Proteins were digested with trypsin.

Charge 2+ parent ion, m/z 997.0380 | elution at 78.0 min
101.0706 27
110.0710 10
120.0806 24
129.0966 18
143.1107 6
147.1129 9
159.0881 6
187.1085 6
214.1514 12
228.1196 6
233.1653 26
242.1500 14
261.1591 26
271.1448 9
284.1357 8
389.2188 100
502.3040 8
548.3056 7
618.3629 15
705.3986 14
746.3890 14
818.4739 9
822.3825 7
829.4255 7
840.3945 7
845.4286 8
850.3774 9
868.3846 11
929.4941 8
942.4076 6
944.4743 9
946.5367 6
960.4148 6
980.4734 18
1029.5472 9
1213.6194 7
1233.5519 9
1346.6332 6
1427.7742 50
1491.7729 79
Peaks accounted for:
mz,ion
147.1129,y1 +K
548.3056,y6
980.4734,y10
1491.7729,y15
746.3890,y15++
261.1591,b2 +FI
389.2188,b3 +Q
502.3040,b4 +I
187.1085,y2-NH3
1427.7742,b13-H2O
233.1653,a2
242.1500,IQ internal
101.0706,immonium Q
120.0806,immonium F
Peptide: FIQIPTSLLAM[Oxidation]VDSSIGGK - 90%
Elemental formula: C89H149N21O28S
Theoretical neutral mass: 1992.0602 Da
Mass error: +0.6 ppm
Intensity explained: 64%
Neutral mass: 1992.061 Da